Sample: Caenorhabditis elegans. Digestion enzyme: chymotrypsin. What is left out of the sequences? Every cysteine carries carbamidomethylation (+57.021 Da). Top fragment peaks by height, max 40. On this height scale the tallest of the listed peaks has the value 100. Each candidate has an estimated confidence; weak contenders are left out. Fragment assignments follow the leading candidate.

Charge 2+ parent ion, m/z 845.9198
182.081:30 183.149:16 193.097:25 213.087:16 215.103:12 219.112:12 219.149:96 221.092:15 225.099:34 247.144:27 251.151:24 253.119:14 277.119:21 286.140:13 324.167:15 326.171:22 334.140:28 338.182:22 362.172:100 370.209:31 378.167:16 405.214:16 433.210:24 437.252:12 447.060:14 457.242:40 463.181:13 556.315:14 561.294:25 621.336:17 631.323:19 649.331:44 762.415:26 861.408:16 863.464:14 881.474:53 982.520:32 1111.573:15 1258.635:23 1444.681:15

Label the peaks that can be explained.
[(213.087, "internal-PD"), (215.103, "internal-VD"), (219.112, "internal-AF"), (219.149, "a2"), (225.099, "internal-SH"), (247.144, "b2"), (251.151, "internal-HI"), (277.119, "internal-FE"), (286.140, "internal-VDA"), (324.167, "internal-VSH"), (326.171, "internal-PDI"), (334.140, "internal-DAF"), (338.182, "internal-SHI"), (362.172, "b3"), (370.209, "y3"), (378.167, "internal-FET"), (405.214, "a4"), (433.210, "b4"), (437.252, "internal-IVSH"), (457.242, "y4"), (463.181, "internal-DAFE"), (556.315, "y5"), (649.331, "internal-PDIVSH"), (863.464, "y8-H2O"), (881.474, "y8"), (982.520, "y9"), (1111.573, "y10"), (1258.635, "y11")]

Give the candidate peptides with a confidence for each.
1. FVDAFETPDIVSHIT | confident, 99%

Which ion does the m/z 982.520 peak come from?
The peak at m/z 982.520 is assigned to y9, which represents the last 9 residues (TPDIVSHIT), charge 1+.

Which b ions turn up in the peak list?
b2, b3 and b4.